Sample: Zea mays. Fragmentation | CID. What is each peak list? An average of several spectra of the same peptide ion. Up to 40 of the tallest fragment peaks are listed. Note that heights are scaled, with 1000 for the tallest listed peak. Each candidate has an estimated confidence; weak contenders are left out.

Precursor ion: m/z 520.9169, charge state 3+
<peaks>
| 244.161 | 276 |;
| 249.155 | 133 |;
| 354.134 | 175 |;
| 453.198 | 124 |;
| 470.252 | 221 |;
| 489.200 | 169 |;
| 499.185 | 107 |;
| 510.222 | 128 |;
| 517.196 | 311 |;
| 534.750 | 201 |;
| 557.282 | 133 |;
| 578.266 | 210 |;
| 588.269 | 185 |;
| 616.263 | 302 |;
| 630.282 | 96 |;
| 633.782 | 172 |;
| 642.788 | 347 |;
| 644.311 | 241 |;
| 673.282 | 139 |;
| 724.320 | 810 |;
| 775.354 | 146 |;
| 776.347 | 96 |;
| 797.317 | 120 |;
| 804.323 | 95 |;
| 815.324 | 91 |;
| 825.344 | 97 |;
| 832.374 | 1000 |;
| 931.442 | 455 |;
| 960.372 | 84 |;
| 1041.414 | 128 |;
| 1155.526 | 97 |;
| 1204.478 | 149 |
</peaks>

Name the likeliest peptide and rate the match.
  IYESHVGMSSPEPK (99%)

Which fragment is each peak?
y2+ = 244.16 | a2+ = 249.16 | internal ESH = 354.13 | internal ESHV = 453.20 | y4+ = 470.25 | internal YESH = 517.20 | y10++ = 534.75 | y5+ = 557.28 | y11++ = 578.27 | b5+ = 630.28 | y12-H2O++ = 633.78 | y12++ = 642.79 | y6+ = 644.31 | y13++ = 724.32 | y7+ = 775.35 | y7+ 13C = 776.35 | y8+ = 832.37 | y9+ = 931.44 | y11+ = 1155.53

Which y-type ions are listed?
y2, y4, y5, y6, y7, y8, y9, y10, y11, y12 and y13.

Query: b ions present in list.
b5.

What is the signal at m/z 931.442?
Ion y9+ is the peak at m/z 931.442: the last 9 residues (VGMSSPEPK), charge 1+.

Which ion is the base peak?
m/z 832.374 is due to y8+, that is, the last 8 residues (GMSSPEPK), charge 1+.